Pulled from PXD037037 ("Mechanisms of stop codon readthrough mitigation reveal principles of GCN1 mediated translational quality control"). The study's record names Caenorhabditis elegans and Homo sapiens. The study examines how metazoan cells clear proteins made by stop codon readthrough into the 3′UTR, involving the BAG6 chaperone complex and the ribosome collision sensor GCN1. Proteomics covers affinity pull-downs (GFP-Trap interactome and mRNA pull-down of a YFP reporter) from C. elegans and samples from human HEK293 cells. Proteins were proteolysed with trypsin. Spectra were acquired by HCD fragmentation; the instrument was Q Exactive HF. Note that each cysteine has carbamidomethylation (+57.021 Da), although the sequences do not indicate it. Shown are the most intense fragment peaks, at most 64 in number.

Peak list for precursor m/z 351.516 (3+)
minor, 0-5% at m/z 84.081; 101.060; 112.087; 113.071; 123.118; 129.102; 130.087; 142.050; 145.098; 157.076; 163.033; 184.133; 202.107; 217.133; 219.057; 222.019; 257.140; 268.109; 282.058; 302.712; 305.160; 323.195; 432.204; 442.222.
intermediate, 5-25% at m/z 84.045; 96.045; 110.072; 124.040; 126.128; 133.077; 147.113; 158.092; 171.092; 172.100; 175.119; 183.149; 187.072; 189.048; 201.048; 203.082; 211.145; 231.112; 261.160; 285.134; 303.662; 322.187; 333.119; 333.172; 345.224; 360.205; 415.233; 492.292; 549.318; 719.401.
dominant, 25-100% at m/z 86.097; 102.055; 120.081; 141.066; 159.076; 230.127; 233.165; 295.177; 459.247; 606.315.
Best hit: GEFLFHFR (99%)
Theoretical neutral mass: 1051.5240 Da
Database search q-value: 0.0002
Protein: Galectin (lec-12, Q5ZR27)
Species: Caenorhabditis elegans
Neutral mass: 1051.526 Da
Stretches of unproven order: G1-E2
Ions assigned:
mz,ion
175.119,y1 +R
322.187,y2 +F
459.247,y3 +H
230.127,y3++
606.315,y4 +F
303.662,y4++
719.401,y5 +L
360.205,y5++
187.072,b2 +GE
158.092,y1-NH3
305.160,y2-NH3
442.222,y3-NH3
159.076,a2
233.165,internal FL-CO
257.140,internal FH-CO
261.160,internal FL
285.134,internal FH
432.204,internal FHF
84.045,E-H2O immonium
86.097,L/I immonium
102.055,E immonium
110.072,H immonium
112.087,R-NH3 immonium
120.081,F immonium